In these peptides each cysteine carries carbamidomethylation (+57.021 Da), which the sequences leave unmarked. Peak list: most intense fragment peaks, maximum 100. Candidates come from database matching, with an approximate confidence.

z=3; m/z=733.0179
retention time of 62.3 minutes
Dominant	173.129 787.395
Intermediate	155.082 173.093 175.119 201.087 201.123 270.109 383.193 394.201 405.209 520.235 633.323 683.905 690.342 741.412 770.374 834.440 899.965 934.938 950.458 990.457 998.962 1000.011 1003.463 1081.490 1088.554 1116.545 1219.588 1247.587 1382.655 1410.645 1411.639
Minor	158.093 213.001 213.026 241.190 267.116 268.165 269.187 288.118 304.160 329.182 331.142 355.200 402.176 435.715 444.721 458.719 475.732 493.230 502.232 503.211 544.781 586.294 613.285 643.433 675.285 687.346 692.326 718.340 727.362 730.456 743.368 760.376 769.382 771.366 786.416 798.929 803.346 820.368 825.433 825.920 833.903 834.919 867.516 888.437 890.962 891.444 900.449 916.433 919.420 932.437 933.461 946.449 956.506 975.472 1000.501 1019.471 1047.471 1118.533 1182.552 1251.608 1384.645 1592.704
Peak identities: internal-PG 155.08, y1-NH3 158.09, a2 173.13, y1 175.12, b2 201.12, internal-PGL 268.17, y2 304.16, b3 329.18, internal-CGL 331.14, internal-PGLD 383.19, y7^2 394.20, y3 405.21, y8^2 475.73, b9-H2O^2 493.23, b9^2 502.23, y4-NH3 503.21, y4 520.24, internal-PGLDTE 613.29, y5 633.32, b6 687.35, y6 690.34, b7-NH3 769.38, y7-NH3 770.37, b7 786.42, y7 787.40, y14^2 833.90, y8-H2O 932.44, y16^2 934.94, b8 946.45, y8 950.46, a9 975.47, y17-NH3^2 990.46, y17^2 998.96, b9 1003.46, y9 1081.49, a10 1088.55, b10 1116.55, a11 1219.59, b11 1247.59, y11 1251.61, a12 1382.66, b12 1410.65, y12 1411.64
Best hit: SIQSDRVCGLMYPGLDTER
Probability correct: 99%
Modifications: only the fixed ones
Molecular formula: C91H149N27O32S2
Theoretical neutral mass: 2196.0303 Da
Explained intensity: 72%
Backbone bonds with an ion: 16 of 18
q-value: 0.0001
Source protein: C3/C5 convertase (DPMN_149684, A0A9D4J5J2)

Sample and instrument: The specimen is from Dreissena polymorpha. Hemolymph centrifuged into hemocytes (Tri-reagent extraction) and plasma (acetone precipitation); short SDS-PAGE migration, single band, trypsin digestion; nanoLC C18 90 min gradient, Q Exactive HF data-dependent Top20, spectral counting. enzyme=trypsin. Mass spectrometer: Q Exactive HF.